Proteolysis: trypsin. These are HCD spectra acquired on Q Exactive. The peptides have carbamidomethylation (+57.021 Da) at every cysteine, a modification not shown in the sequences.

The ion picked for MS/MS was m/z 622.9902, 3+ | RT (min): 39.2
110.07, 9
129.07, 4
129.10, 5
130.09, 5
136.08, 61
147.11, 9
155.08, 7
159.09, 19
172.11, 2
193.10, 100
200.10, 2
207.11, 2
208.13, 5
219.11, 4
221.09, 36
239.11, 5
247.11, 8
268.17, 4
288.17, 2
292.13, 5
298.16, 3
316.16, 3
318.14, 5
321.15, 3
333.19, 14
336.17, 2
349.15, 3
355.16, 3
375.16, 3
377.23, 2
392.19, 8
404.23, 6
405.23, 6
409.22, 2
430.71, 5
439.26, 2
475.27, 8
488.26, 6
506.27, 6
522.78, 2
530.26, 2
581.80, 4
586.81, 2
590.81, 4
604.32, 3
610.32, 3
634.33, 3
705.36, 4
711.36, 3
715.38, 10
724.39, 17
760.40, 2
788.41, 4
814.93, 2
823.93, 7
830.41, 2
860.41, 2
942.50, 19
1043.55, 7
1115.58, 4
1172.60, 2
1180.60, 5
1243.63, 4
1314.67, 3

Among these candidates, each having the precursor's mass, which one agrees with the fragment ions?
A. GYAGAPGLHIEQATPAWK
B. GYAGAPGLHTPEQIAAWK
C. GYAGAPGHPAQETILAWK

Chosen: B (GYAGAPGLHTPEQIAAWK).

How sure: 99%
Peak labels: 110.07: imm H | 129.07: AG internal | 129.10: y1-18 | 130.09: y1-17 | 136.08: imm Y | 147.11: y1 | 155.08: PG internal | 159.09: imm W | 193.10: a2 | 200.10: AGA internal | 221.09: b2 | 239.11: HT internal | 268.17: PGL internal | 292.13: b3 | 316.16: y2-17 | 321.15: a4 | 333.19: y2 | 336.17: HTP internal | 349.15: b4 | 355.16: PEQ internal | 404.23: y3 | 405.23: PGLH internal | 409.22: GLHT internal | 475.27: y4 | 506.27: PGLHT internal | 581.80: y10-18^2 | 590.81: y10^2 | 610.32: PEQIAA internal | 715.38: y13-18^2 | 724.39: y13^2 | 788.41: y15^2 | 814.93: y16-18^2 | 823.93: y16^2 | 942.50: y8 | 1043.55: y9 | 1180.60: y10